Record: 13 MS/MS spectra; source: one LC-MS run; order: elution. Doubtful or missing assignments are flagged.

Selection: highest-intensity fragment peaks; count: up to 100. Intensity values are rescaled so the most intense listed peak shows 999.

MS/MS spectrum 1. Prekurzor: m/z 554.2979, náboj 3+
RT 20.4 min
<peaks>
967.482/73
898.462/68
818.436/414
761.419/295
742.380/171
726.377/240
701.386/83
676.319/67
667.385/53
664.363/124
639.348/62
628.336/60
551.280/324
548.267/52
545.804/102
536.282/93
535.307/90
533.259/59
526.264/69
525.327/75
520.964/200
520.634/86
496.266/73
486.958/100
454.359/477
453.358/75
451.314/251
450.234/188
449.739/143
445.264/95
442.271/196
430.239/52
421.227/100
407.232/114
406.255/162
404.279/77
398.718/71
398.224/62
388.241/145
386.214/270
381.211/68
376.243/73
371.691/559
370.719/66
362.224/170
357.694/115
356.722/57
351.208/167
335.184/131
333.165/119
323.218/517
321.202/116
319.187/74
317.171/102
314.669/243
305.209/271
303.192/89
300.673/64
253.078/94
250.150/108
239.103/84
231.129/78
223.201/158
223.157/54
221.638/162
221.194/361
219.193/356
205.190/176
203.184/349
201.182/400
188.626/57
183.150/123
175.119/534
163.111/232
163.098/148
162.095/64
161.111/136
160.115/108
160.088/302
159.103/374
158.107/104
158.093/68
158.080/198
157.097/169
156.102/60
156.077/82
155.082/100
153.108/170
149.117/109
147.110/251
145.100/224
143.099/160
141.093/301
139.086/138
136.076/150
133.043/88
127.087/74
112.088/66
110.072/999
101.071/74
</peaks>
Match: (+304.21)-HGENVGPITSSTR with an M+2 precursor (99%)
Mods: an iTRAQ 8-plex tag on the N-terminus; Chemical formula: C62[13C]7H115N22[15N]O24; Protein: Ankyrin repeat and LEM domain-containing protein 2 (C7M84_005758, A0A3R7M8C3); Neutral mass: 1659.872 Da (M+2 peak)
What each peak is:
H immonium	110.072
b4++	371.691
y1	175.119
y8	818.436
y5	551.280
y7	761.419
b3++	314.669
b1	442.271
y4	450.234
b4	742.380
b1++	221.638
b6++	449.739
y6	664.363
b2++	250.150
b8-H2O++	545.804
b5++	421.227
y7++	381.211
y1-NH3	158.093
b6	898.462
R-NH3 immonium	112.088
b3	628.336
y5-H2O	533.259

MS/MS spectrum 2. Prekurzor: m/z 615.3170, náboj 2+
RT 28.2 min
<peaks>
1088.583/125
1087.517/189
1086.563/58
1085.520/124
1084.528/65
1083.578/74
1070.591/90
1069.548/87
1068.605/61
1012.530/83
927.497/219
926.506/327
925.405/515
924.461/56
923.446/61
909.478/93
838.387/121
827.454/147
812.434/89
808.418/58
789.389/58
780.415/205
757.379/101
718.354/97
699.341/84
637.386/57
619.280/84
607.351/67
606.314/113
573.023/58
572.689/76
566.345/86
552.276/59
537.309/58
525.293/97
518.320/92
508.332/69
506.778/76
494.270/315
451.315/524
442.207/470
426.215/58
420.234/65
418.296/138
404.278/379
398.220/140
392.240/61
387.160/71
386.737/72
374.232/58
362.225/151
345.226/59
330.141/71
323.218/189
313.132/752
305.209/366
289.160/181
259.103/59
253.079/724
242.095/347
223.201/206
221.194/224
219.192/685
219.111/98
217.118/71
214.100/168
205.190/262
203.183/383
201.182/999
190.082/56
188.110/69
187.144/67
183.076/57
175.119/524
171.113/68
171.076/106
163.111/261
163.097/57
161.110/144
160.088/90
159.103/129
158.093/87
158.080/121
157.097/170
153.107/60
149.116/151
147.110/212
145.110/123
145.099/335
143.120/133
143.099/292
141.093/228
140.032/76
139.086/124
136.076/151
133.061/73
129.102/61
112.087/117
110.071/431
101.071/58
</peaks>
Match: (+304.21)-SC(+57.02)FIEGGR (65%) or something unlisted (35%)
Neutral mass: 1228.619 Da
What each peak is:
y1	175.119
y3	289.160
y7	838.387
R-NH3 immonium	112.087
precursor-H2O++	606.314
b4	812.434
y1-NH3	158.093
b3	699.341
b1	392.240
b5-H2O	923.446
b2	552.276

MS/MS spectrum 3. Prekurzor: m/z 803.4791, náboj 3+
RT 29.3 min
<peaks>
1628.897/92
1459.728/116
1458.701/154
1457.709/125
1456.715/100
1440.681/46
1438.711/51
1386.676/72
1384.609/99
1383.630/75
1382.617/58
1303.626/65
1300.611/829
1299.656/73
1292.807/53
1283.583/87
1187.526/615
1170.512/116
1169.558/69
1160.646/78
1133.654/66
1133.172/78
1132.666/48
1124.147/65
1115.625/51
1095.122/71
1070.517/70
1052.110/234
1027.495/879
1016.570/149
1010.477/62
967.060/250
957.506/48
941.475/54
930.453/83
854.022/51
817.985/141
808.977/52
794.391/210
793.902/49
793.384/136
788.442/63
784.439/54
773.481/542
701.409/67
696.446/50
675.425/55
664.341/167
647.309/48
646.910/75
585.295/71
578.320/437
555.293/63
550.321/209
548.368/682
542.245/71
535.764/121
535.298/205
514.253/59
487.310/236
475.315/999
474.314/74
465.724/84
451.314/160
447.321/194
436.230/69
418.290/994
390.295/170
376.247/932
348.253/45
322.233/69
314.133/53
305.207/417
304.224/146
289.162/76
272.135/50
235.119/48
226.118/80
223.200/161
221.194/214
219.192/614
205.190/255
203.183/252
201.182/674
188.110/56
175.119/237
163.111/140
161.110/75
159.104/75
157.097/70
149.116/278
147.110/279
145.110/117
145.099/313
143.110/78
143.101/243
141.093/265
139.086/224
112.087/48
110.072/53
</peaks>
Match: (+304.21)-AVPESVEVSK(+304.21)PQPK(+304.21) with an M+1 precursor (99%)
Mods: an iTRAQ 8-plex tag on the N-terminus, an iTRAQ 8-plex tag on K10 and an iTRAQ 8-plex tag on K14; Chemical formula: C87[13C]21H183N26[15N]3O31; Protein: Uncharacterized protein (C7M84_018647, A0A423U987); Neutral mass: 2407.415 Da (M+1 peak)
What each peak is:
b2	475.315
b1	376.247
y2	548.368
y4	773.481
y12++	967.060
a2	447.321
y1	451.314
b10++	817.985
y6++	646.910
internal PESVE	542.245
b4	701.409
b5	788.442
internal PES	314.133
y6	1292.807
b10-H2O++	808.977
y10++	854.022
b8	1115.625
y7++	696.446
a1	348.253

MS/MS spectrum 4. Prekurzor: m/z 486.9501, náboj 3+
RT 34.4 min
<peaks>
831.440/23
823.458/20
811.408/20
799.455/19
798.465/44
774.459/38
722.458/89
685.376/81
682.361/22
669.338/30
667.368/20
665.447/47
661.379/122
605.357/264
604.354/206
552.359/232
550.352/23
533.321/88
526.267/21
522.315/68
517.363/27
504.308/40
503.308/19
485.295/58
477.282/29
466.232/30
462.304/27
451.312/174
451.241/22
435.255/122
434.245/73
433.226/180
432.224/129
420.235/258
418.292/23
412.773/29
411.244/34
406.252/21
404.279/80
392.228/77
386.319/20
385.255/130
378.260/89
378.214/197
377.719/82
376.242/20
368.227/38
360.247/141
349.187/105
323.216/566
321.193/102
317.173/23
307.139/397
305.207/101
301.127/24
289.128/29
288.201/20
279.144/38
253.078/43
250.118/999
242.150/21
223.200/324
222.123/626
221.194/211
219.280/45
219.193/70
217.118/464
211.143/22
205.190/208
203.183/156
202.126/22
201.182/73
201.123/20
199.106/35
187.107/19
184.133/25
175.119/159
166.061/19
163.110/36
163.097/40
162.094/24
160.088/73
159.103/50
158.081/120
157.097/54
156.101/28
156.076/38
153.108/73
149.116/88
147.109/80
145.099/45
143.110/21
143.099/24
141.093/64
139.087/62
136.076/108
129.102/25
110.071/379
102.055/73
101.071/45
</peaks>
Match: (+304.21)-DIQIYHPLR (95%)
Mods: an iTRAQ 8-plex tag on the N-terminus; Chemical formula: C60[13C]7H107N18[15N]O17; Protein: Low-density lipoprotein receptor-related protein 2 (C7M84_002059, A0A3R7MCU5); Neutral mass: 1457.828 Da
What each peak is:
H immonium	110.071
b1	420.235
y1	175.119
y3	385.255
b3	661.379
Y immonium	136.076
b2	533.321
y5	685.376
y4	522.315
Q immonium	101.071
y6	798.465
y3-NH3	368.227
b4	774.459
y2	288.201

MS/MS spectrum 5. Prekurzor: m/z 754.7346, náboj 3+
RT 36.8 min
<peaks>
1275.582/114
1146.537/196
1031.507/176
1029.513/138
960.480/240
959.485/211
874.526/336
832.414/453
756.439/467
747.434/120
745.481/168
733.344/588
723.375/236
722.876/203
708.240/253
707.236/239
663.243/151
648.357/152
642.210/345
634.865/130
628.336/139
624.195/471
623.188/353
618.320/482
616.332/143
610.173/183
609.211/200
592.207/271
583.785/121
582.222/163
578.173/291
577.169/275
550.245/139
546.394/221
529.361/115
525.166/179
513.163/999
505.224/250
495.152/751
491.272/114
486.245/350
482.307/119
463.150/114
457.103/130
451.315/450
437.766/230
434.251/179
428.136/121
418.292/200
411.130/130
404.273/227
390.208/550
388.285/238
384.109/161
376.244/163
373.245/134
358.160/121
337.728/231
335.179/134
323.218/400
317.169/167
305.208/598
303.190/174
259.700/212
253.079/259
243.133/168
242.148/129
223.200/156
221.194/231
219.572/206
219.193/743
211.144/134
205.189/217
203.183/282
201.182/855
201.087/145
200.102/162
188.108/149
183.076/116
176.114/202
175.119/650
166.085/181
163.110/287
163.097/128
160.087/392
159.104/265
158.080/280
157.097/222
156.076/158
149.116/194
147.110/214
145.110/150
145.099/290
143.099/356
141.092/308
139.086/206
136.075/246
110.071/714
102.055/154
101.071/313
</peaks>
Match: K(+304.21)LQAELEDAQVDIDTNR (98%)
Mods: an iTRAQ 8-plex tag on K1; Chemical formula: C88[13C]7H160N27[15N]O35; Protein: Putative myosin heavy chain, non-muscle-like (C7M84_023302, A0A3R7MQU7); Neutral mass: 2261.182 Da
What each peak is:
y1	175.119
y6	733.344
y3	390.208
y5	618.320
y7	832.414
b5	874.526
Q immonium	101.071
y8	960.480
b3++	337.728
b5++	437.766
b2	546.394
y10	1146.537
y9	1031.507
b4	745.481
E immonium	102.055
b4++	373.245
b2-NH3	529.361
y11	1275.582

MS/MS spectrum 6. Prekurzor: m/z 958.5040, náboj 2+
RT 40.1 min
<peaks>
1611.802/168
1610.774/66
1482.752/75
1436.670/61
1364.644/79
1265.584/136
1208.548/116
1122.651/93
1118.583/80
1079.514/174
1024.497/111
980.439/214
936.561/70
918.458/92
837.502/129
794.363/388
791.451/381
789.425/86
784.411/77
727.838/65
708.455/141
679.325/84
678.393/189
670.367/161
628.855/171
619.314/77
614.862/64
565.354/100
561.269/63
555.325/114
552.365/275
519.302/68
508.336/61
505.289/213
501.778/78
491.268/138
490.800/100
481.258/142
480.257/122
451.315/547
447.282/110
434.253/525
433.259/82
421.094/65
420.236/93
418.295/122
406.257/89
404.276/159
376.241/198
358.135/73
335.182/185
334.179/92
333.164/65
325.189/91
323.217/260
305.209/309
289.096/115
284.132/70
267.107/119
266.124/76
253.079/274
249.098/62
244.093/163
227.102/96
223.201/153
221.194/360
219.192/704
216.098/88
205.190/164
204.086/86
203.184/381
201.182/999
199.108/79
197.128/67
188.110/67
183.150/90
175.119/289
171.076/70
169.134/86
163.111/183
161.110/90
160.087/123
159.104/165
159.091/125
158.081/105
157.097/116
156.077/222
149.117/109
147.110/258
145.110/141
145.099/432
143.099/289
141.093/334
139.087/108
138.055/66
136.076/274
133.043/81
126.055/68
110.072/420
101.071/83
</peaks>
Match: (+304.21)-EAC(+71.04)DWVEGVTK(+304.21) (75%) or something unlisted (25%)
Neutral mass: 1914.993 Da
What each peak is:
y1	451.315
b1	434.253
b4	794.363
y2	552.365
b5	980.439
b2	505.289
b6	1079.514
y4	708.455
b8	1265.584
y5	837.502
W immonium	159.091
b7	1208.548
y7	1122.651
a1	406.257
b9	1364.644
y10	1482.752
y6	936.561

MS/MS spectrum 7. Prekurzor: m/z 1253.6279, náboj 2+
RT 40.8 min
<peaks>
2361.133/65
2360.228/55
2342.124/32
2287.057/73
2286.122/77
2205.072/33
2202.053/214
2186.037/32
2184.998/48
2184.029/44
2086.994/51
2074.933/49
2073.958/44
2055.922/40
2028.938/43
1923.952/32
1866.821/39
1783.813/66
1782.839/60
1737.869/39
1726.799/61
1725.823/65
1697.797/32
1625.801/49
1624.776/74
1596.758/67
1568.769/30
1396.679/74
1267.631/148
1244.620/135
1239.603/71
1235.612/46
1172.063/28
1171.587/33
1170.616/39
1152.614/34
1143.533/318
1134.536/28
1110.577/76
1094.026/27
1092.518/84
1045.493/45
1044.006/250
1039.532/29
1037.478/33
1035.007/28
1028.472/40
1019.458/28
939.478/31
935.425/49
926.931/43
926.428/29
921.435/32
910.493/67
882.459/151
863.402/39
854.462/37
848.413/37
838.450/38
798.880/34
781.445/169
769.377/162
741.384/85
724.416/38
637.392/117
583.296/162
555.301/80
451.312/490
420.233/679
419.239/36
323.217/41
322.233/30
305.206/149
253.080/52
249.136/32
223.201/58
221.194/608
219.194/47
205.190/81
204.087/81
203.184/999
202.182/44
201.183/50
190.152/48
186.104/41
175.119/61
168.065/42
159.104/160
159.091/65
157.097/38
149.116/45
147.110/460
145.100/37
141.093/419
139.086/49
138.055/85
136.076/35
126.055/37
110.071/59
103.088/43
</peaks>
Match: (+304.21)-DYWLGGRDEAEEGSWK(+304.21) (99%)
Mods: an iTRAQ 8-plex tag on the N-terminus and an iTRAQ 8-plex tag on K16; Chemical formula: C98[13C]14H164N28[15N]2O35; Protein: C-type lectin 1 (C7M84_021034, A0A3R7PW24); Neutral mass: 2505.241 Da
What each peak is:
b1	420.233
y1	451.312
y15++	1044.006
y4	781.445
b2	583.296
b3	769.377
b4	882.459
b8	1267.631
precursor-H2O++	1244.620
y2	637.392
a3	741.384
a2	555.301
y7	1110.577
y12	1624.776
b9	1396.679
y8	1239.603
y5	910.493
b11	1596.758
b12	1725.823
W immonium	159.091
b13	1782.839
y15	2086.994
b14++	935.425
b14-NH3++	926.931
b15++	1028.472
b15	2055.922
y13	1737.869
b12++	863.402
y3	724.416
a4	854.462
Y immonium	136.076
b7	1152.614
b11++	798.880
y14	1923.952
a12	1697.797
b5	939.478
y6	1039.532
b14-H2O++	926.428
b15-H2O++	1019.458
y15-H2O++	1035.007

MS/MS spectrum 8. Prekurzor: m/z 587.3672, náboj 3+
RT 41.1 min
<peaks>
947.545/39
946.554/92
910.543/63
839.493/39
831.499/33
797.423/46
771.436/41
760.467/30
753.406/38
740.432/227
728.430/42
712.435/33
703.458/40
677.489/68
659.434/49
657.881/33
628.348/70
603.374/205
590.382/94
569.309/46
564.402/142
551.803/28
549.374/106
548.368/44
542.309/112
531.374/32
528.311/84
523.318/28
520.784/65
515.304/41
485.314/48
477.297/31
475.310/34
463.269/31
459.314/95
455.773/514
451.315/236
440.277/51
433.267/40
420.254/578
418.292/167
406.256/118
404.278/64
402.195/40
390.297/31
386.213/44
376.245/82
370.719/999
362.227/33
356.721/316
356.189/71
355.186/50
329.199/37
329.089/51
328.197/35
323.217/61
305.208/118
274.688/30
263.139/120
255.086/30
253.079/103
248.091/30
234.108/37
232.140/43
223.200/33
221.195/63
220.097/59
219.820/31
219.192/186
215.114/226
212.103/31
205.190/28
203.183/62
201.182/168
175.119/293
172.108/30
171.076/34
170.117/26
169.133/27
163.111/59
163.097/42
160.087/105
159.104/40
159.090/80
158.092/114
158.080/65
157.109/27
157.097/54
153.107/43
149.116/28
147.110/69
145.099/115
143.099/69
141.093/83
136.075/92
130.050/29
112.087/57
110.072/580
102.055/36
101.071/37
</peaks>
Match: (+304.21)-ATLLQDHLIK(+304.21) (90%)
Mods: an iTRAQ 8-plex tag on the N-terminus and an iTRAQ 8-plex tag on K10; Chemical formula: C66[13C]14H138N20[15N]2O21; Protein: Putative hfb2 protein (C7M84_016463, A0A3R7PAX5); Neutral mass: 1759.080 Da
What each peak is:
H immonium	110.072
y1	451.315
y2	564.402
b7++	542.309
b3	590.382
b6	946.554
b1	376.245
y3	677.489
b4	703.458
Q immonium	101.071
b2	477.297

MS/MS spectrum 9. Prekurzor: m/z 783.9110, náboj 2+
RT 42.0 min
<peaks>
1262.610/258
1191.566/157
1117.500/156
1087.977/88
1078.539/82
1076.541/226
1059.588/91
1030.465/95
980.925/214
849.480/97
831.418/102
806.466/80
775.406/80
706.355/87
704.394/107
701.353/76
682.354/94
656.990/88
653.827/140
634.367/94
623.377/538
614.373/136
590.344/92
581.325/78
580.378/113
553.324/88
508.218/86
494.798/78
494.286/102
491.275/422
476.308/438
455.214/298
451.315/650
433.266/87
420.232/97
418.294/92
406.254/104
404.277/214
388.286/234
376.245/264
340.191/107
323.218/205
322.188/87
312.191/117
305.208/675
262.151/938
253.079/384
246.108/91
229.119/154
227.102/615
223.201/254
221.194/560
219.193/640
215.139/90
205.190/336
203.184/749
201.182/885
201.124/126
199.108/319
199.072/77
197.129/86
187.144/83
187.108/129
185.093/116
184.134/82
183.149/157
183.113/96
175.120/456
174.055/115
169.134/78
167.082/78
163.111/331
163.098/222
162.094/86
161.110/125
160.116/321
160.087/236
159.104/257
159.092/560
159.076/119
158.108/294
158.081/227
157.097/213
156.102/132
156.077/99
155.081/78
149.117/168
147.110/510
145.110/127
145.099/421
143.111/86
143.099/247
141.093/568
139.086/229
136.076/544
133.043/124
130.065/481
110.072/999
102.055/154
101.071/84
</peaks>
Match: (+304.21)-AN(+0.98)VNLLEMDSR (65%) or something unlisted (35%)
Neutral mass: 1565.807 Da
What each peak is:
y2	262.151
y1	175.120
b2	491.275
b1	376.245
y9	1076.541
y10	1191.566
E immonium	102.055
b4	704.394
b3	590.344
b7	1059.588
y4	508.218
precursor-NH3++	775.406

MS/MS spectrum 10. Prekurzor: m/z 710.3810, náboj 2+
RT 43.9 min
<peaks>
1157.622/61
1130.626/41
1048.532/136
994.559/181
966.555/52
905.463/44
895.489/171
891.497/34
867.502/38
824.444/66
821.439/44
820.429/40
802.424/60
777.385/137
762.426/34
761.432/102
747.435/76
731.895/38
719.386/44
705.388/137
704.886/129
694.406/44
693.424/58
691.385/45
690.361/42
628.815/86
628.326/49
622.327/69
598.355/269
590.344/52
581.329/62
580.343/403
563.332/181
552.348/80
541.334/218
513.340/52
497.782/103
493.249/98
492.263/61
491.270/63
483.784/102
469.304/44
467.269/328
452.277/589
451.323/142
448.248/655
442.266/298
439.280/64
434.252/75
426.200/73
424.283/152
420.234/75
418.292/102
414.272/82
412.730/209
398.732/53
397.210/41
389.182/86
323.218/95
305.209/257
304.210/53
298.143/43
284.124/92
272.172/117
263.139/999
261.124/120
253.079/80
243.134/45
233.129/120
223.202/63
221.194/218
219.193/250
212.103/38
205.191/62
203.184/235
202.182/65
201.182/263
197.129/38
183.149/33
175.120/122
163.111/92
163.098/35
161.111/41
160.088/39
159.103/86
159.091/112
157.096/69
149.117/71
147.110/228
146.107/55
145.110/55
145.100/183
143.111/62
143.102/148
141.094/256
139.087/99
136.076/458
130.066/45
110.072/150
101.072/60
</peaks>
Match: (+304.21)-HVGPEAVYPF (99%)
Mods: an iTRAQ 8-plex tag on the N-terminus; Chemical formula: C61[13C]7H98N15[15N]O17; Protein: Sulfatase N-terminal domain-containing protein (C7M84_000179, A0A423TX87); Neutral mass: 1418.747 Da
What each peak is:
y2	263.139
b6++	448.248
Y immonium	136.076
b3-H2O	580.343
b1	442.266
b3	598.355
cleaved tag	305.209
b2	541.334
b5++	412.730
b7	994.559
b6	895.489
H immonium	110.072
b7++	497.782
internal GPE	284.124
a1	414.272
y3	426.200
b5	824.444
b8	1157.622
a2	513.340
a7	966.555

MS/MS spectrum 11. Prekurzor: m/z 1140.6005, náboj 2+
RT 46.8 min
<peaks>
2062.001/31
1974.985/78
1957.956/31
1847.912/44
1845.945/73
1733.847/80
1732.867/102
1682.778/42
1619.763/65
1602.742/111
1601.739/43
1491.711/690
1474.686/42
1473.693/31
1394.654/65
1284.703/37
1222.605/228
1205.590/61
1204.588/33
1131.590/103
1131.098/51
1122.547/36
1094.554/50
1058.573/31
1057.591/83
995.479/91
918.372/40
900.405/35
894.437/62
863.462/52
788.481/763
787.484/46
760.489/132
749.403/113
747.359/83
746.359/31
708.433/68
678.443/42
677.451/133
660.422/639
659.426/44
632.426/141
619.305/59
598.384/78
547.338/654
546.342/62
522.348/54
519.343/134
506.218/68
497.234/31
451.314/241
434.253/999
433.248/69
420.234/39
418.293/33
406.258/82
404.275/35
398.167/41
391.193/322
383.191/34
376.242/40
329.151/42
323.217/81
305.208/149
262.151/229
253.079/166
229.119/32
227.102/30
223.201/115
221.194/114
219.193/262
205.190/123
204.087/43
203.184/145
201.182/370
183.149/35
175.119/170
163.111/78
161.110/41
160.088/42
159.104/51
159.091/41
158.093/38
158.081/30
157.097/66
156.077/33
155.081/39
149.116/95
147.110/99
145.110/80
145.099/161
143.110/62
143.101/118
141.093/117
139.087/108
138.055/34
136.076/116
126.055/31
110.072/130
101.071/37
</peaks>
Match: (+304.21)-ELLQPGDQVTFQLDESR with an M+1 precursor (99%)
Mods: an iTRAQ 8-plex tag on the N-terminus; Chemical formula: C92[13C]7H159N26[15N]O34; Neutral mass: 2279.186 Da (M+1 peak)
What each peak is:
b1	434.253
b4	788.481
y13	1491.711
b2	547.338
b3	660.422
y3	391.193
y2	262.151
y10	1222.605
y1	175.119
a3	632.426
a2	519.343
a4	760.489
y14-NH3	1602.742
precursor-NH3++	1131.590
y15	1732.867
y8	995.479
b7	1057.591
y6	747.359
a1	406.258
y16	1845.945
y4	506.218
y12	1394.654
y14	1619.763
y7	894.437
y10-NH3	1205.590
y5	619.305
precursor-H2O++	1131.098
y9	1094.554
y14-H2O	1601.739
y13-NH3	1474.686
internal QPGD	398.167
internal PG	155.081
y1-NH3	158.093
b9	1284.703
Q immonium	101.071
y10-H2O	1204.588
internal LD	229.119
internal PGDQV	497.234
y13-H2O	1473.693
y13++	746.359

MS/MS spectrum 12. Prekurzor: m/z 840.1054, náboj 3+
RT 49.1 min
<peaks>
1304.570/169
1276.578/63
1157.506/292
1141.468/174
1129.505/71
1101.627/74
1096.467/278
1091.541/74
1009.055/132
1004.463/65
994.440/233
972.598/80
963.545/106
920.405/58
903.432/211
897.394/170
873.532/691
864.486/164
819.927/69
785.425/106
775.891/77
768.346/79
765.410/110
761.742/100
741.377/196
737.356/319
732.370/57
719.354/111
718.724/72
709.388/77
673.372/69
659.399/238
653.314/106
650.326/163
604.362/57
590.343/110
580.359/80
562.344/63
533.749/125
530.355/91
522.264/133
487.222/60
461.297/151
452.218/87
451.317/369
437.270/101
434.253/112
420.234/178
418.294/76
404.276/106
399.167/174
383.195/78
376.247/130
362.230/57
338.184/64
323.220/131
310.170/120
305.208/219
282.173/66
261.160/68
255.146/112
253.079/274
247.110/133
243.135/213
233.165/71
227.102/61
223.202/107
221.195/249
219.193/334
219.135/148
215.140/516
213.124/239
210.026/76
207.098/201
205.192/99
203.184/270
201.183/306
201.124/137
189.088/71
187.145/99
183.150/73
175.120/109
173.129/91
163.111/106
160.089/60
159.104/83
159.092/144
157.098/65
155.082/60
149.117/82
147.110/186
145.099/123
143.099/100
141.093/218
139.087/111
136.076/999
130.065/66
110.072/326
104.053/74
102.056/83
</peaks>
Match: (+304.21)-DTESPC(+57.02)YFLEVPK(+304.21)EPV (99%)
Mods: an iTRAQ 8-plex tag on the N-terminus, carbamidomethylation on C6 and an iTRAQ 8-plex tag on K13; Chemical formula: C100[13C]14H176N24[15N]2O35S; Protein: Uncharacterized protein (C7M84_000986, A0A423TV32); Neutral mass: 2517.294 Da
What each peak is:
Y immonium	136.076
y5	873.532
y2	215.140
b4	737.356
b7	1157.506
internal PK(+304.21)E	659.399
b6	994.440
cleaved tag	305.208
b1	420.234
b8	1304.570
b3	650.326
b4-H2O	719.354
y5++	437.270
E immonium	102.056
y6	972.598
y7	1101.627
a7	1129.505
a8	1276.578

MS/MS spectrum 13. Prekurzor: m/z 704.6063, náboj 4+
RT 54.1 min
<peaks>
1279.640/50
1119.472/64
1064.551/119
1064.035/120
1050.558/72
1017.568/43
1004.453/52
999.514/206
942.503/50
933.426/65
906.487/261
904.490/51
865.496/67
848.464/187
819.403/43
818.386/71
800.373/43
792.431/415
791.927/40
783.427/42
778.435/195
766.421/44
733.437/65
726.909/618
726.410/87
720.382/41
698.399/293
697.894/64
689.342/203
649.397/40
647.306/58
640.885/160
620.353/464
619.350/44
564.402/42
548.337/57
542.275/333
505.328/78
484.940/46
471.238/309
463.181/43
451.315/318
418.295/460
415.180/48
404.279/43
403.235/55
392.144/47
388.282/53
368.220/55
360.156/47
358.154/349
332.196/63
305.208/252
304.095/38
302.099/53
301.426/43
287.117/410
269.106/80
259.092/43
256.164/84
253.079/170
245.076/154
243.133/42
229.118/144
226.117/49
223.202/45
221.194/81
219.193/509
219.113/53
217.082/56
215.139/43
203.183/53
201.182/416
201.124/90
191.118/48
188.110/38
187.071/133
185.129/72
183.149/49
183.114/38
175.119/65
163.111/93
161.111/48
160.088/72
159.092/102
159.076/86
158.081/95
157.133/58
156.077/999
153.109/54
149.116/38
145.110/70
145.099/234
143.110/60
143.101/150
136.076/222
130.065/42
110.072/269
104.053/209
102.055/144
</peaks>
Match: (+304.21)-LSDIDK(+304.21)DGMLDADEFALAMH (99%)
Mods: an iTRAQ 8-plex tag on the N-terminus and an iTRAQ 8-plex tag on K6; Chemical formula: C108[13C]14H195N29[15N]2O40S2; Protein: EH domain-containing protein 1 (C7M84_003308, A0A3R7N5R2); Neutral mass: 2814.396 Da
What each peak is:
y1	156.077
b8++	726.909
b3	620.353
b1	418.295
b9++	792.431
y2	287.117
y3	358.154
y5	542.275
y4	471.238
b7++	698.399
H immonium	110.072
b11++	906.487
M immonium	104.053
b13++	999.514
y6	689.342
b5	848.464
b6++	640.885
internal DE	245.076
E immonium	102.055
internal DI	229.118
internal DA	187.071
b14++	1064.035
internal DI-CO	201.124
internal DA-CO	159.076
internal ALA	256.164
y2-H2O	269.106
b2	505.328
internal AL	185.129
y7	818.386
b4	733.437
y10	1119.472
internal FAL	332.196
internal AL-CO	157.133
internal DK(+304.21)	548.337
internal DE-CO	217.082
internal FALA	403.235
internal DAD	302.099
internal FA	219.113
y9	1004.453
internal LDAD	415.180
internal FA-CO	191.118
internal MLD	360.156
internal DEF	392.144
internal ADEF	463.181
y7-H2O	800.373
b9-H2O++	783.427
internal DK(+304.21)DG	720.382
internal DGM	304.095

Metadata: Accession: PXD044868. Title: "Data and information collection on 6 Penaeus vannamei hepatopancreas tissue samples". Organism(s): Penaeus vannamei. The proteins were cleaved with trypsin. The peptides were measured on Q Exactive HF.